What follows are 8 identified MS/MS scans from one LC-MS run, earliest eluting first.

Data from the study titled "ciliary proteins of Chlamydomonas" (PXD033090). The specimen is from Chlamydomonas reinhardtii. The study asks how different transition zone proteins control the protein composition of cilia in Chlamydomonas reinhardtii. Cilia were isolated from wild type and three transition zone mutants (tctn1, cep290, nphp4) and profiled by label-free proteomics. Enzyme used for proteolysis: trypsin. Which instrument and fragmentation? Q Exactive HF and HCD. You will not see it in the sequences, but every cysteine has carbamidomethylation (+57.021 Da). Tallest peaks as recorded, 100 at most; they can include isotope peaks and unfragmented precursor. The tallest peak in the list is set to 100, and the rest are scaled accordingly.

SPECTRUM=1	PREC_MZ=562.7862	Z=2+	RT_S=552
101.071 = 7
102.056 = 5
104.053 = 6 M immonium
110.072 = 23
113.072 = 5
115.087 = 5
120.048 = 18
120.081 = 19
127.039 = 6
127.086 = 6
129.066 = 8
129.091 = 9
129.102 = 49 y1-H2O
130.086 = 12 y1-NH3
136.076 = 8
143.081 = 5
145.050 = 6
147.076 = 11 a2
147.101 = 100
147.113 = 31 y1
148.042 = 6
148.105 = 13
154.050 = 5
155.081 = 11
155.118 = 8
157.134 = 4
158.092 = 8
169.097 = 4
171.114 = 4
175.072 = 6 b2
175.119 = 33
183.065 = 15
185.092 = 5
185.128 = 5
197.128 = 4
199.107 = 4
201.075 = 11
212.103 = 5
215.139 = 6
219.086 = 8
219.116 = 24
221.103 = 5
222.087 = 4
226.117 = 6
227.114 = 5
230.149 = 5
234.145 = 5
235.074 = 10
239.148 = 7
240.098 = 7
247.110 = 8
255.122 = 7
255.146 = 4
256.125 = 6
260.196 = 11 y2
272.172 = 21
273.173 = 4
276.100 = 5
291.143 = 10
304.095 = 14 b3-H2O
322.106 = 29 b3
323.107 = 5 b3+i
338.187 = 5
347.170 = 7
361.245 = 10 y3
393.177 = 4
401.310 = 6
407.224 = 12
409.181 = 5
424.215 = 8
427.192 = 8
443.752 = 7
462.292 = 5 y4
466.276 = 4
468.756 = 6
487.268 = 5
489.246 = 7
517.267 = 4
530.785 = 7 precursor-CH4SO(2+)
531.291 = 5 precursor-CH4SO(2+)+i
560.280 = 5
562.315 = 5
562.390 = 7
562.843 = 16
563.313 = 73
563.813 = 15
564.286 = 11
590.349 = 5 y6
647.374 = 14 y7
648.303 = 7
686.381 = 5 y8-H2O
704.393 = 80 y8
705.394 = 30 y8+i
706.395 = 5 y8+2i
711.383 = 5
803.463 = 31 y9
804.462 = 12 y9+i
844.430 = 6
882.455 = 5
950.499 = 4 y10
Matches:
1. SSM[Oxidation]VGGGATTLK, confident
Protein: Uncharacterized protein (CHLRE_09g390949v5, A8J199)

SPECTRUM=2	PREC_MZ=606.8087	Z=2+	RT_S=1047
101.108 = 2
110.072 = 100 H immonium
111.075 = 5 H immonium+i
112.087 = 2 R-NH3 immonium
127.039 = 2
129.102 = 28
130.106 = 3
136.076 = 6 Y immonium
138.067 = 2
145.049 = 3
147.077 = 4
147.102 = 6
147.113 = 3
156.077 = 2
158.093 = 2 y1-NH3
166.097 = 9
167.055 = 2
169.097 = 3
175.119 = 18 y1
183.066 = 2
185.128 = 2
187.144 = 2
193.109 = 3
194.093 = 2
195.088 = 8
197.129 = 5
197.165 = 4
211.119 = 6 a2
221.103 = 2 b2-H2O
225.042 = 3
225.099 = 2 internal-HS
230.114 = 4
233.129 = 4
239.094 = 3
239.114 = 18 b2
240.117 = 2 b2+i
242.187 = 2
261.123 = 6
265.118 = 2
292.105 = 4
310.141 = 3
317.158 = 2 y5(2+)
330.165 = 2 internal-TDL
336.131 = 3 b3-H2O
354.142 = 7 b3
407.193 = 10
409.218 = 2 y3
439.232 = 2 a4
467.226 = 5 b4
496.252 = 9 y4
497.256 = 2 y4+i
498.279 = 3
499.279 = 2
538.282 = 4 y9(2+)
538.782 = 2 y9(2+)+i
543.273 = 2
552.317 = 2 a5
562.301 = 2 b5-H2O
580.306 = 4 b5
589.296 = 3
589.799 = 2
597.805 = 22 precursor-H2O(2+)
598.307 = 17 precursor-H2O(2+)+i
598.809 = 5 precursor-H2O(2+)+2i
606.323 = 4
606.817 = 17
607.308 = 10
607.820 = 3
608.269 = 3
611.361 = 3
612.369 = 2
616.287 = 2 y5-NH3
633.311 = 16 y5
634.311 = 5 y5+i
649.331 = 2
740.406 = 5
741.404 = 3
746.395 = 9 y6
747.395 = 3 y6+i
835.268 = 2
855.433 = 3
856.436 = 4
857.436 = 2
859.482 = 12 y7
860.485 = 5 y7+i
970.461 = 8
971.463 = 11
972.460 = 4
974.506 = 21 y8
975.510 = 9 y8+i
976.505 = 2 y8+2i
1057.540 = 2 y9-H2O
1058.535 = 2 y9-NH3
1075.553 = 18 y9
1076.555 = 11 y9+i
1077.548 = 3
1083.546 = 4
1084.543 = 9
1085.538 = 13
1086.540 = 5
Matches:
1. HTDLLHSYAR, confident
Likely also present: KLDDELSHVR (2+, m/z 606.32): b2 242.187, y4 498.279, y5 611.361, y6 740.406, y7 855.433, y8 970.461, y9 1083.546

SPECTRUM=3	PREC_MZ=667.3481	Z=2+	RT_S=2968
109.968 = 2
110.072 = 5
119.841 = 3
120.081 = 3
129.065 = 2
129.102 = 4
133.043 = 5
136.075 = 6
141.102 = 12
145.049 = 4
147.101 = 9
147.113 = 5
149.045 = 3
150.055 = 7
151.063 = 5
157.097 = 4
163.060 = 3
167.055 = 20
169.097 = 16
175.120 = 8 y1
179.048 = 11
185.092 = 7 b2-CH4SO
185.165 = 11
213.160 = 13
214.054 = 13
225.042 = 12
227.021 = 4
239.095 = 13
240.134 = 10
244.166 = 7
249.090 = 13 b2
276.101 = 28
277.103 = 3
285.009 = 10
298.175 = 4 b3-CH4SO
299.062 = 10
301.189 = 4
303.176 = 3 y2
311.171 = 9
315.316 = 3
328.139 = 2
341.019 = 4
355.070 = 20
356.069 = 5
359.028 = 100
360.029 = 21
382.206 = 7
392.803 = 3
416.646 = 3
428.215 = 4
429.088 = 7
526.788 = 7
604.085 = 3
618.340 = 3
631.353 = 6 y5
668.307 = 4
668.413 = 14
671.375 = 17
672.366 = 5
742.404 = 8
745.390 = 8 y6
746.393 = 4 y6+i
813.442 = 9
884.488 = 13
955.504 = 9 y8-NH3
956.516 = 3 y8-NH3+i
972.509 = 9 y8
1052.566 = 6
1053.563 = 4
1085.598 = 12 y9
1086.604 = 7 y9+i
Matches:
1. TM[Oxidation]LNLNQSIQR, probable

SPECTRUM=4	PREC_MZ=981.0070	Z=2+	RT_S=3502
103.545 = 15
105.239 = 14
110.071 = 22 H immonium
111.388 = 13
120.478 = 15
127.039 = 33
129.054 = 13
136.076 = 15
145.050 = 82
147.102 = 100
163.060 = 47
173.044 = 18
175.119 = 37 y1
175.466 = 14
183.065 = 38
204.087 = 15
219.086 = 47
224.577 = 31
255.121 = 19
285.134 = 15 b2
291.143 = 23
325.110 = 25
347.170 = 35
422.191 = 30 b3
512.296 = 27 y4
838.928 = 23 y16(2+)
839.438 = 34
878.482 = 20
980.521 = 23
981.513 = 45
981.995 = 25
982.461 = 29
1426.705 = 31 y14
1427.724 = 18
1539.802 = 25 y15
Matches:
1. FHHLGEVVASGSLDHTVR, probable
Protein: Flagellar WD repeat-containing protein Pf20 (PF20, P93107)

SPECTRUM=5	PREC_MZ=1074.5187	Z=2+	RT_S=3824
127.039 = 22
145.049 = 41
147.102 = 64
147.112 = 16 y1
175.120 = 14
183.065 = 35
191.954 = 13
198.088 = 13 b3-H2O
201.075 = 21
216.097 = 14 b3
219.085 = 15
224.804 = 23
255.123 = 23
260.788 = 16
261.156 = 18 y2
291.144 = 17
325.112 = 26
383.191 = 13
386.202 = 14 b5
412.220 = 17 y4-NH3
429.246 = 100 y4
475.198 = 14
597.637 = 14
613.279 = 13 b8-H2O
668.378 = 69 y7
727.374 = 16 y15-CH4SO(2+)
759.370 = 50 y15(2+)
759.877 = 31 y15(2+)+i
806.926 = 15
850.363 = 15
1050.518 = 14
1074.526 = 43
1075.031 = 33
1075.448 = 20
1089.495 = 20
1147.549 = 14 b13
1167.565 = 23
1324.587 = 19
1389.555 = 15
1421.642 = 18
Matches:
1. GSAVAMGGPPPPQAM[Oxidation]DPAAPANK, probable

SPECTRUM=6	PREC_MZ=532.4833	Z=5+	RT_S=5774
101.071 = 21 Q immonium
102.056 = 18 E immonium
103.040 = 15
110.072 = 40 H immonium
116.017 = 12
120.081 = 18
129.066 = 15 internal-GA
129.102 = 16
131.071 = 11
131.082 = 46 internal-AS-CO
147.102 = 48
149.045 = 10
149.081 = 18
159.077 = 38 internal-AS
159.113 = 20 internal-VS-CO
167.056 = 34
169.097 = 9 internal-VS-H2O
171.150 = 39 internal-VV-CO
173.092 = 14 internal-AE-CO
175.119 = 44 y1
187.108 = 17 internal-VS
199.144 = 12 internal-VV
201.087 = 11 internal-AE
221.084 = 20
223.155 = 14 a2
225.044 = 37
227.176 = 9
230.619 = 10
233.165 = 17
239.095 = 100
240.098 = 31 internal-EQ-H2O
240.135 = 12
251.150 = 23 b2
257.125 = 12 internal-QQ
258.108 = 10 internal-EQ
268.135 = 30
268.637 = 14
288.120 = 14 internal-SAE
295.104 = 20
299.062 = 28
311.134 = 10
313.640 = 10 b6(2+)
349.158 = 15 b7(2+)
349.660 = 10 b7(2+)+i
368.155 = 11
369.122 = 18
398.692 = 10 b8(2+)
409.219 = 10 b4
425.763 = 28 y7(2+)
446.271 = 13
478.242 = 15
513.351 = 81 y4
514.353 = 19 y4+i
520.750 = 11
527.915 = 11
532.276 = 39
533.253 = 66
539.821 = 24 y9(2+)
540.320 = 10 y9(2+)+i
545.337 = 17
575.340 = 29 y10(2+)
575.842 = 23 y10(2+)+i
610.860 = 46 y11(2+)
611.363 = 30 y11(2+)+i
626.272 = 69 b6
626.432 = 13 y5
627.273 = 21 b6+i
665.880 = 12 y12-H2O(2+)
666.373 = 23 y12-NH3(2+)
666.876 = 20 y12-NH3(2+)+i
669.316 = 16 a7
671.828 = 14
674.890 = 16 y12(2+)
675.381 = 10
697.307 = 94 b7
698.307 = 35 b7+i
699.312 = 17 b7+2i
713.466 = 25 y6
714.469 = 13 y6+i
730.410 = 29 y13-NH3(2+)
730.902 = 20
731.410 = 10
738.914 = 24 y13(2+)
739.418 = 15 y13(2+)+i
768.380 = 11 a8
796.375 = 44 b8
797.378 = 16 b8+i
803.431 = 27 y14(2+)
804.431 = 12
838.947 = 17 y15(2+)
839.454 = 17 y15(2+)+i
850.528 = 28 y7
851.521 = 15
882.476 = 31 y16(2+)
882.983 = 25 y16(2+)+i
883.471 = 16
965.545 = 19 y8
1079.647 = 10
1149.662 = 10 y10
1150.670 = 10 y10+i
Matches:
1. HLASCGAVVSAEQQAALDHSIPIKR, confident
Protein: Radial spoke head protein 9 homolog (RSP9, Q27YU5)

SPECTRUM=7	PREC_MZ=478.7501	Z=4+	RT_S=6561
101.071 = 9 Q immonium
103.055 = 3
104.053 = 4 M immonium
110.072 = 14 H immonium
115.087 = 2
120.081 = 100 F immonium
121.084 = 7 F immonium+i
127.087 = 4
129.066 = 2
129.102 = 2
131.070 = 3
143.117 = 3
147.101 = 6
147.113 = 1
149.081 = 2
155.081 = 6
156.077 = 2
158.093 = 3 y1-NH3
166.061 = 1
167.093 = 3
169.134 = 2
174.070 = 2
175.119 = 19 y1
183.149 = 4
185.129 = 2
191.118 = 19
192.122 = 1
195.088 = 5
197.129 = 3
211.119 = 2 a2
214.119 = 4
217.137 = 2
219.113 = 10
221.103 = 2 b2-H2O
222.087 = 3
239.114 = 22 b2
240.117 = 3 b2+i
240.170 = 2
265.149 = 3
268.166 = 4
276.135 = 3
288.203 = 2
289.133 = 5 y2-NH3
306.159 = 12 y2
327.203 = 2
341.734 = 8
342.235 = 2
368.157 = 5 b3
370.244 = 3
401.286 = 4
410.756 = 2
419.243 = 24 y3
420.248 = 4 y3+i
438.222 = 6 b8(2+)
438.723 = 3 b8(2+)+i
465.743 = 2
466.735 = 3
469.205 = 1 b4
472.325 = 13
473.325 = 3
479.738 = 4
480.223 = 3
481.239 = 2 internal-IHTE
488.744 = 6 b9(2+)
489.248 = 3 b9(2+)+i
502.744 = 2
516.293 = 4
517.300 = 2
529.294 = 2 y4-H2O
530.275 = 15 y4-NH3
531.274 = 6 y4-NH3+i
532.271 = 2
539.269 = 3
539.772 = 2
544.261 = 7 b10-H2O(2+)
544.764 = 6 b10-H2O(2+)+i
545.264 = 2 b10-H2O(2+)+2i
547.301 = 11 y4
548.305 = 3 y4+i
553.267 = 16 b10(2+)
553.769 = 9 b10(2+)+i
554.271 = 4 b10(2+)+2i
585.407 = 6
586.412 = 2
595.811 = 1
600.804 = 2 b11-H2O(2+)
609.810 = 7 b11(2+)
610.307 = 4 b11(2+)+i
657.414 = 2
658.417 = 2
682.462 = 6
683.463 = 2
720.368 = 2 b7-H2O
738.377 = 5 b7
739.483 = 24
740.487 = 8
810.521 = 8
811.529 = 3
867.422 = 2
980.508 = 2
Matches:
1. THETVGIHTELFQLMR, confident
Likely also present: FAGPIAILR (2+, m/z 479.30): b2 219.113, b3 276.135, y2 288.203, y3 401.286, y4 472.325, y5 585.407, y6 682.462, y7 739.483, y8 810.521

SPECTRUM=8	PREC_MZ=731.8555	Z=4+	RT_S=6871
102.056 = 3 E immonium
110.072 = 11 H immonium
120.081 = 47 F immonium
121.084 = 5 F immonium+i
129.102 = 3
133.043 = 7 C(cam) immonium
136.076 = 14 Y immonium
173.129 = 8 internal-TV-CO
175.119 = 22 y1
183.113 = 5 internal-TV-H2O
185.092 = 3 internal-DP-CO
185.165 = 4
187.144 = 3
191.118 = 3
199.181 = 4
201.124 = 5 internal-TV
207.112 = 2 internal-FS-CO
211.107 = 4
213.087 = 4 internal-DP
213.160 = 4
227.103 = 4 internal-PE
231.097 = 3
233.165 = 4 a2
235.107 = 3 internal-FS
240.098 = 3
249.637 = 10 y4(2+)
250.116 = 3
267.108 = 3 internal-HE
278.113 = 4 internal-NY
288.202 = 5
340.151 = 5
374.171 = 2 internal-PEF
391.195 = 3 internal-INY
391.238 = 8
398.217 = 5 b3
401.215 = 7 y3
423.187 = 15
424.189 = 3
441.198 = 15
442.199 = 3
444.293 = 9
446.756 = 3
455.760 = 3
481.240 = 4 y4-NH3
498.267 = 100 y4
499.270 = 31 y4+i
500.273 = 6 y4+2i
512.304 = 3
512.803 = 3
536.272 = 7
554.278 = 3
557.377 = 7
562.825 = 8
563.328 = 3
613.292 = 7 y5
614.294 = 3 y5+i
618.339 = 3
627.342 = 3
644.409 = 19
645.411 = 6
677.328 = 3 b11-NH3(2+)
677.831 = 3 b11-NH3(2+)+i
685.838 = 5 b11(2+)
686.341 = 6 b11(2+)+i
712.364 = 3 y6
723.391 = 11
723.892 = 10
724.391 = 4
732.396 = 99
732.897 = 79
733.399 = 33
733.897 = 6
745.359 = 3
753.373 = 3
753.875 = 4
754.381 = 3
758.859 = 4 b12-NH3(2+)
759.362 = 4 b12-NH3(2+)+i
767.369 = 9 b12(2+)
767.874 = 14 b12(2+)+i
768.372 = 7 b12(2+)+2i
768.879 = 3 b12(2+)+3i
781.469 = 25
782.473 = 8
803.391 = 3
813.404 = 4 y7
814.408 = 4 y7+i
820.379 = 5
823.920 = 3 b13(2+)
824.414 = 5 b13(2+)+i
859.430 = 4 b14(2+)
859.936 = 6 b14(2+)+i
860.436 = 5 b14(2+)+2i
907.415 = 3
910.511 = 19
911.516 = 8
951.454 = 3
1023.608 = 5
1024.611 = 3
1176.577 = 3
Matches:
1. FLHEDKPEFINYIAFSCTVDPPER, confident
Protein: Uncharacterized protein (CHLRE_02g142126v5, A8JDK1)